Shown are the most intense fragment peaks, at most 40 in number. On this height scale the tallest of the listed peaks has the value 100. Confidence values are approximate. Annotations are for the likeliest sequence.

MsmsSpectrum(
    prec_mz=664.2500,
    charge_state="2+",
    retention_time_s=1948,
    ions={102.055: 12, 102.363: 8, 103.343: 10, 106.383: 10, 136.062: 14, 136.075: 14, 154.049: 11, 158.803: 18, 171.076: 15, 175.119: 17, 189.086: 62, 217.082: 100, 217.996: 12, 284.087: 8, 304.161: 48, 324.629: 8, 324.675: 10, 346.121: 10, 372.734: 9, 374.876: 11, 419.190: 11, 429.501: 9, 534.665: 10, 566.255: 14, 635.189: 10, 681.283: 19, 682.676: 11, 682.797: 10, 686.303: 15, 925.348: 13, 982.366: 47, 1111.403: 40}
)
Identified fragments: 175.119 y1 +R, 304.161 y2 +E, 419.190 y3 +D, 566.255 y4 +F, 681.283 y5 +D, 925.348 y7 +DE, 982.366 y8 +G, 1111.403 y9 +E, 217.082 b2 +SE, 346.121 b3 +E, 189.086 a2, 102.055 Imm-E
Peptide: SEEGDEDFDER [firm, 99%]
Monoisotopic mass: 1326.4848 Da
Bond coverage: 8 of 10
Protein match: Chromodomain-helicase-DNA-binding protein 4 (CHD4, Q14839)
Protein positions: 1370-1380
Measured neutral mass: 1326.485 Da
Order not fixed by the main ion series: S1-E2, D5-E6

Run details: Taxon: Homo sapiens. Note that fragmentation was by HCD.